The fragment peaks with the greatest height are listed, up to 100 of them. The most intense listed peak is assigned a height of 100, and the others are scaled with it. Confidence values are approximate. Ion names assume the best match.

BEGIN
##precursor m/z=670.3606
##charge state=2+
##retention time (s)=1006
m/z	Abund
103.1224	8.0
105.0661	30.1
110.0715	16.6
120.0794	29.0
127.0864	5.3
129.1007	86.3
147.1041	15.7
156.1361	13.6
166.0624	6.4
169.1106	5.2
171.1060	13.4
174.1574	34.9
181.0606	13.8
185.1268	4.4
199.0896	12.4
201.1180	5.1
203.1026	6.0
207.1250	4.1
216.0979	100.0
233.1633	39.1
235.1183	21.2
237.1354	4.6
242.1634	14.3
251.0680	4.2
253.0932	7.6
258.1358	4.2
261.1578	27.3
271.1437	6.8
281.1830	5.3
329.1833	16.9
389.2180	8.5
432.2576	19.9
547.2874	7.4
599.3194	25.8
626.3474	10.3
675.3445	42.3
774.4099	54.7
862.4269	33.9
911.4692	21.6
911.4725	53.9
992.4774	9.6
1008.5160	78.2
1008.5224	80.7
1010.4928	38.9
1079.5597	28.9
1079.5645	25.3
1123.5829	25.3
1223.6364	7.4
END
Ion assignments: 110.07 immonium H | 120.08 immonium F | 233.16 a2 | 261.16 b2 | 432.26 y4 | 547.29 y5 | 675.34 y6 | 774.41 y7 | 911.47 y8 | 1008.52 y9 | 1079.56 y10
Ranking: {"FIAPHVQDGSIR": 0.99}
Mods: none; Elemental formula: C60H94N18O17; Precursor error: +1.7 ppm; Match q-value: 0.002; Neutral mass: 1338.707 Da

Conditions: Enzyme used for proteolysis: trypsin.